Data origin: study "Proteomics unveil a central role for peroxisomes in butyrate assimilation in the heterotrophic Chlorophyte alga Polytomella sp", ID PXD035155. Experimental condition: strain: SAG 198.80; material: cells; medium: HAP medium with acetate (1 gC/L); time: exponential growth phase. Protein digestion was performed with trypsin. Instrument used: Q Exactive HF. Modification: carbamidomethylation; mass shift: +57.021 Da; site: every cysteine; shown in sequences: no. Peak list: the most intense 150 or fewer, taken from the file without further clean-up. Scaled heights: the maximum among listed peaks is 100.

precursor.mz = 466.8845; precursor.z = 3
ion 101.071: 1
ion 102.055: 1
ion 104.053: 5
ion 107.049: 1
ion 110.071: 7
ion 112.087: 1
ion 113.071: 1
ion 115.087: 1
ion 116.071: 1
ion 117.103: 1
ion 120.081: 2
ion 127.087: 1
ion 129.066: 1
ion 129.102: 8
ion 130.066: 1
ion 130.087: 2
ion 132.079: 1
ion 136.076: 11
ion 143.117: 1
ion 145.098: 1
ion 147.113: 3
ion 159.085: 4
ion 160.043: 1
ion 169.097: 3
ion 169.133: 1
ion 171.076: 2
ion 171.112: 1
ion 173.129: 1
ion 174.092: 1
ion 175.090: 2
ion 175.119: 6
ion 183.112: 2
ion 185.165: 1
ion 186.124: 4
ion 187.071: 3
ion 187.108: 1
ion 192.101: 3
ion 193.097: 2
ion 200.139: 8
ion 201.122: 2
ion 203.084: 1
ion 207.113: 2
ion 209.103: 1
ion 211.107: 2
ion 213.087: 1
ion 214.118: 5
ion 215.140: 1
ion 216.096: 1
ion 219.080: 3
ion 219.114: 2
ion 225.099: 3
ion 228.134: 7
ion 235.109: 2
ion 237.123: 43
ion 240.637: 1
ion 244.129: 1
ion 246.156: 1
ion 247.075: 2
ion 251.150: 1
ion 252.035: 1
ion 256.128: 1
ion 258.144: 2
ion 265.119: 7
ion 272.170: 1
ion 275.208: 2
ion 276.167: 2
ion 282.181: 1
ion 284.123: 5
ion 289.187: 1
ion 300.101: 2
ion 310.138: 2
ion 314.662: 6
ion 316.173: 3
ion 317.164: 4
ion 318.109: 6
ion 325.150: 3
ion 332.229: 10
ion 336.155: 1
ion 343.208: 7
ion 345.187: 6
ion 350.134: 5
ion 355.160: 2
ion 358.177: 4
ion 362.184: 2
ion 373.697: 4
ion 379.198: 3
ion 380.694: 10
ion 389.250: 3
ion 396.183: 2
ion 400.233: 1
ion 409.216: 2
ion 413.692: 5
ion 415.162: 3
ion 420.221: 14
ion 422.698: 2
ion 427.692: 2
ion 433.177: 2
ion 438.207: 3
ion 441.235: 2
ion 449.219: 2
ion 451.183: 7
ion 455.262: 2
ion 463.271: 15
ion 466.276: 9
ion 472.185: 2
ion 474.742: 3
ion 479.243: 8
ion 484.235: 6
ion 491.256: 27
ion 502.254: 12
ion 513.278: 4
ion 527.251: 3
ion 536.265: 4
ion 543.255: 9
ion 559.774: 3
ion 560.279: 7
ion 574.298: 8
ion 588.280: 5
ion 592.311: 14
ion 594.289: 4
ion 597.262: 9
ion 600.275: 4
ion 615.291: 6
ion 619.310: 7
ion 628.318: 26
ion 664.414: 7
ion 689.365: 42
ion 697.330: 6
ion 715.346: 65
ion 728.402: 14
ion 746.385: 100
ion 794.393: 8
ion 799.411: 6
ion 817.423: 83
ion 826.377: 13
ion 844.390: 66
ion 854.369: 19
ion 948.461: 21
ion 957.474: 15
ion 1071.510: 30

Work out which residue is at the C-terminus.
K = lysine.

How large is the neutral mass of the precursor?
1397.632 Da, calculated as (m/z − 1.00728) × 3.

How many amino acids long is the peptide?
The peptide is 13 residues long.

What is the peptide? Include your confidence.
TYADMAGPEMGKK
Certainty: 99%

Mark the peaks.
101.071: int. AG-CO; 102.055: immonium E; 104.053: immonium M; 129.066: int. AG; 129.102: y1-H2O+; 130.087: y1-NH3+; 136.076: immonium Y; 147.113: y1+; 175.090: int. MA-CO; 186.124: int. GK; 187.071: int. AD; 203.084: int. MA; 207.113: int. YA-CO; 219.080: int. DM-CO; 235.109: int. YA; 237.123: a2+; 247.075: int. DM; 265.119: b2+; 275.208: y2+; 284.123: int. GPE; 317.164: int. MGK; 318.109: int. ADM; 332.229: y3+; 336.155: b3+; 345.187: y6++; 350.134: int. YAD; 355.160: int. AGPE; 373.697: y7++; 409.216: y8++; 415.162: int. GPEM; 451.183: b4+; 463.271: y4+; 574.298: y5-H2O+; 592.311: y5+; 689.365: y6+; 746.385: y7+; 799.411: y8-H2O+; 817.423: y8+; 948.461: y9+

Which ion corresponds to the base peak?
The peak at m/z 746.385 comes from y7+, that is, the last 7 residues (GPEMGKK), charge 1+.

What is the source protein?
Mitochondrial phosphate carrier protein (PPAR00522_LOCUS16904, A0A7S0V9K2, Polytomella parva), residues 133 to 145.